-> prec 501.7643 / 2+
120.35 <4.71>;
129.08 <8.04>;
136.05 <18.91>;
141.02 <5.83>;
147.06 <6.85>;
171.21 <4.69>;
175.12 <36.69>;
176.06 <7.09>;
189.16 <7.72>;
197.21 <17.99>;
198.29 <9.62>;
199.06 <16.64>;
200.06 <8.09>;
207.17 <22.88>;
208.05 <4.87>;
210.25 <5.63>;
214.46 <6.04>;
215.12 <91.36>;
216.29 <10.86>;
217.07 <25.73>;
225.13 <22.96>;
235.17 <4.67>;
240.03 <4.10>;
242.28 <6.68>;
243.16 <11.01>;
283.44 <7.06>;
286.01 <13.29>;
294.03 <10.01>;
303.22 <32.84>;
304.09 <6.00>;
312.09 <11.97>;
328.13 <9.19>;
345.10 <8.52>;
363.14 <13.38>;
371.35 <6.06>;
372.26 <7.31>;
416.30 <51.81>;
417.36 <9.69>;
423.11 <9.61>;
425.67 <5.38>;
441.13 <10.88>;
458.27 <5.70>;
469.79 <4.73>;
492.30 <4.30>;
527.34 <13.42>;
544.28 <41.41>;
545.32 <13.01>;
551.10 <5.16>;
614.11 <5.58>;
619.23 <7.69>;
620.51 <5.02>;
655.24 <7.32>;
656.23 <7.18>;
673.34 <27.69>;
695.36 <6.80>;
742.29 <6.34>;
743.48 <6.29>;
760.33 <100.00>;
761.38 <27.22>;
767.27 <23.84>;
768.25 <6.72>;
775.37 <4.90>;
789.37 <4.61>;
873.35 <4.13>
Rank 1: QSLEEIQR
Conf.: 0.45
Other contenders: QSLEELQR [0.45]
I/L variants: identical fragment masses.
Peak annotations (best match): 175.12 (y1); 199.06 (b2-NH3); 303.22 (y2); 312.09 (b3-NH3); 416.30 (y3); 417.36 (y3 M+1); 441.13 (b4-NH3); 458.27 (b4); 527.34 (y4-H2O); 545.32 (y4)

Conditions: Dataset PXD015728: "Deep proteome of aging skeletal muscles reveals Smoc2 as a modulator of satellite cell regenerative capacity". In terms of species, the sample is from Homo sapiens. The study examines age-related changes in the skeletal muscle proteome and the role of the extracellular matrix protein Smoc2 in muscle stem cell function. Protease: trypsin. The peptides were measured on Orbitrap Fusion Lumos. The fragment scans are low resolution (about ±0.5 m/z).